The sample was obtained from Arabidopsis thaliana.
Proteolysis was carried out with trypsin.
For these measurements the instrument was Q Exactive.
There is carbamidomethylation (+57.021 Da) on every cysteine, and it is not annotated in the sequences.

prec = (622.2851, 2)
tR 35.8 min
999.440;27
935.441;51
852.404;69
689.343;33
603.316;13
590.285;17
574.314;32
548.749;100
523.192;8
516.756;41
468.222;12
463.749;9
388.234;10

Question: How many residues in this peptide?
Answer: 10 residues long.

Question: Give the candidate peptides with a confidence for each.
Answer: FPM(ox)YDWVGGR (near certain, 99%)

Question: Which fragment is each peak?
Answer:
- y9(2+), 548.749
- y7, 852.404
- y8-64, 935.441
- y9-64(2+), 516.756
- y6, 689.343
- y5, 574.314
- y8, 999.440
- p-64(2+), 590.285
- y4, 388.234
- int(PM(ox)YD), 523.192

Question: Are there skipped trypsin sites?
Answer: None were missed.

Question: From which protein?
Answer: Glucose-6-phosphate isomerase 1, chloroplastic (PGI1, Q8H103), residues 299 to 308 (other genes whose proteins hold it: 2).